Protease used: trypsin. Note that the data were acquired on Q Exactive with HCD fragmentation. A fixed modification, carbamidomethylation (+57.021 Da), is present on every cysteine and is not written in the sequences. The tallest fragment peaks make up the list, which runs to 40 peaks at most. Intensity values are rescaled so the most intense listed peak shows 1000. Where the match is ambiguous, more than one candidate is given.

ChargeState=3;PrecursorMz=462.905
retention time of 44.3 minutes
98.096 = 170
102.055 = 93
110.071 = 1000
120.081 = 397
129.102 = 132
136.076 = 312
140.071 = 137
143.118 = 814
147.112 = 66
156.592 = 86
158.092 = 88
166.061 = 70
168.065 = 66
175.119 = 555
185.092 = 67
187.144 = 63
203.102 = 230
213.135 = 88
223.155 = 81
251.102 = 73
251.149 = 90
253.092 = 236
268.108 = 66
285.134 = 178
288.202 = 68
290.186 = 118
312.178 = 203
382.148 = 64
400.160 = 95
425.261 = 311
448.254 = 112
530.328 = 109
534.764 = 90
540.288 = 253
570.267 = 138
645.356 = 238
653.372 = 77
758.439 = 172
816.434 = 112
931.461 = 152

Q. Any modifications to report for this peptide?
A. No, there is none to report.

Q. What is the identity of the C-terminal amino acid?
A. R = arginine.

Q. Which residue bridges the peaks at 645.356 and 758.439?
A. Delta = 113.083; match: leucine or isoleucine (L/I) (residue mass 113.084).

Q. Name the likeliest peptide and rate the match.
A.
1) TEFNHIDEIIR, 0.99

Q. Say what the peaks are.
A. {"immonium E": 102.06, "immonium H": 110.07, "immonium F": 120.08, "y1-NH3": 158.09, "y1": 175.12, "a2": 203.10, "y2": 288.20, "y7++": 448.25, "y4": 530.33, "y5": 645.36, "y6": 758.44}